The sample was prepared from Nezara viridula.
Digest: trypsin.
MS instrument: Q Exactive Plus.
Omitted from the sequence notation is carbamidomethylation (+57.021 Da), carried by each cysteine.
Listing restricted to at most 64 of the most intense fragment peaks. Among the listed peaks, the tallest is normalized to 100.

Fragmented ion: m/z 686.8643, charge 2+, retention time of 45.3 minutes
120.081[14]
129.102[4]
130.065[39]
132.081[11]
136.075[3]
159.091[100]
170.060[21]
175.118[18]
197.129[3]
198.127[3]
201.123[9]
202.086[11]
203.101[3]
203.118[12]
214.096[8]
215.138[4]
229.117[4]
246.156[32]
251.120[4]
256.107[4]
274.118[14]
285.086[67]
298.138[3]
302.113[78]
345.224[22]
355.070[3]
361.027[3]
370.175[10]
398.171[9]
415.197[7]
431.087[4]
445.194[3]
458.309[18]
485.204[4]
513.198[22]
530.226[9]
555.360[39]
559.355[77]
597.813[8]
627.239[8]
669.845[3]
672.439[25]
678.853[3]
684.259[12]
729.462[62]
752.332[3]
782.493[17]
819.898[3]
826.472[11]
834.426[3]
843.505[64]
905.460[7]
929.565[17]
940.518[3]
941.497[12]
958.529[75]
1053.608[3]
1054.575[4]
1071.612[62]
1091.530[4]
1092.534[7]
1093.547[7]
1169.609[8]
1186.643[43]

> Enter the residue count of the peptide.
Peptide length = 12 residues.

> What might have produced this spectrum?
WDLDNGITLVAR, probability 99%

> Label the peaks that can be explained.
- 159.091: W immonium
- 175.118: y1
- 197.129: int IT-H2O
- 201.123: int DL-CO
- 215.138: int IT
- 229.117: int DL
- 246.156: y2
- 274.118: a2
- 302.113: b2
- 345.224: y3
- 415.197: b3
- 458.309: y4
- 530.226: b4
- 559.355: y5
- 627.239: b5-NH3
- 672.439: y6
- 684.259: b6-NH3
- 729.462: y7
- 826.472: y8-NH3
- 843.505: y8
- 940.518: y9-H2O
- 941.497: y9-NH3
- 958.529: y9
- 1053.608: y10-H2O
- 1071.612: y10
- 1169.609: y11-NH3
- 1186.643: y11

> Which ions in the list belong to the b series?
b2, b3 and b4.

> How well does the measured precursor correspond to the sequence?
By calculation the m/z is 686.8646, which means an error of -0.4 ppm.